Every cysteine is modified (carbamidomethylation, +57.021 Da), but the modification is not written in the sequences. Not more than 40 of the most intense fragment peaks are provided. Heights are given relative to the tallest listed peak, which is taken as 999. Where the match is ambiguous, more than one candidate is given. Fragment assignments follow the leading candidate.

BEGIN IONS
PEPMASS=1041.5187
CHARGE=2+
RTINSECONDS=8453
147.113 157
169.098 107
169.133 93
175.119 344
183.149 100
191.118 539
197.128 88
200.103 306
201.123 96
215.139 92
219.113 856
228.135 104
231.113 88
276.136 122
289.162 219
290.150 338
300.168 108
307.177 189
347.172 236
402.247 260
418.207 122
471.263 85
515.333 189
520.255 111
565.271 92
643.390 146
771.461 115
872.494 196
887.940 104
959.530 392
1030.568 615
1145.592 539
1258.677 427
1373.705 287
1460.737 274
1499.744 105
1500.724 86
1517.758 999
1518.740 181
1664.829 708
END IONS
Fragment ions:
175.119,y1
289.162,y2
402.247,y3
515.333,y4
643.390,y5
872.494,y7
959.530,y8
1030.568,y9
1145.592,y10
1258.677,y11
1373.705,y12
1460.737,y13
1517.758,y14
1664.829,y15
219.113,b2
290.150,b3
418.207,b4
1499.744,y14-H2O
1500.724,y14-NH3
887.940,y16-H2O++
191.118,a2
200.103,internal AQ
228.135,internal LN
276.136,internal QF
347.172,internal FAQ
Candidates, best first:
#1 AFAQFGSDLDASTQQLLNR	firm
PTMs: none
Elemental formula: C90H140N26O31
Calculated monoisotopic mass: 2081.0178 Da
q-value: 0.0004
Neutral mass: 2081.023 Da
Peptide ends: one end was not made by the enzyme
Residues whose order the peaks leave open: A1-F2, T13-Q14

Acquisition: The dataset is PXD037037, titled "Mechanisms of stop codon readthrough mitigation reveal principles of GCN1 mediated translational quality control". The study's record names Caenorhabditis elegans and Homo sapiens. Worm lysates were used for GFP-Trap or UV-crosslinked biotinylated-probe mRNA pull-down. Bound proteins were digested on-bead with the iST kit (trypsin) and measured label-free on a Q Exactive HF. Digestion enzyme: trypsin. Recorded with HCD fragmentation (instrument: Q Exactive HF).